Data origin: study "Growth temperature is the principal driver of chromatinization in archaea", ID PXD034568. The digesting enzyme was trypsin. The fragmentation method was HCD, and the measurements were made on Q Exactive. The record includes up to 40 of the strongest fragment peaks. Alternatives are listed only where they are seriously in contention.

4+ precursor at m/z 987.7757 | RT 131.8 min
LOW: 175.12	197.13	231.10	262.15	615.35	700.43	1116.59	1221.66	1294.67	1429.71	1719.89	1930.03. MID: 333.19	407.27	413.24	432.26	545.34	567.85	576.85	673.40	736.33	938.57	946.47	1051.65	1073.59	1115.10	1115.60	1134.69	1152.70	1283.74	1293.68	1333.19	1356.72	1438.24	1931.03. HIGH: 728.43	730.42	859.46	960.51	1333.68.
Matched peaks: 175.12 (y1) | 231.10 (int TE) | 262.15 (y2) | 333.19 (y3) | 413.24 (b8 2+) | 432.26 (y4) | 545.34 (y5) | 567.85 (b11-H2O 2+) | 576.85 (b11 2+) | 615.35 (b6) | 673.40 (y6) | 700.43 (a7) | 728.43 (b7) | 730.42 (y7) | 859.46 (y8) | 938.57 (b9) | 960.51 (y9) | 1051.65 (b10) | 1073.59 (y10) | 1115.10 (b21 2+) | 1115.60 (b21 2+ isotope) | 1134.69 (b11-H2O) | 1152.70 (b11) | 1283.74 (b12) | 1293.68 (y12) | 1333.19 (y25 2+) | 1333.68 (y25 2+ isotope) | 1356.72 (b26 2+) | 1438.24 (b27 2+) | 1719.89 (y16) | 1930.03 (y18) | 1931.03 (y18 isotope)
Peptide call: KGSITQIPILTMPGDDITHPIPDLTGYITEGQIVASR
How sure: secure, 99%
Next best: none in contention
Formula: C175H287N45O56S; Monoisotopic mass: 3947.0714 Da; Precursor mass error: +0.6 ppm; Explained intensity: 91%; Cleavages seen: 21 of 36; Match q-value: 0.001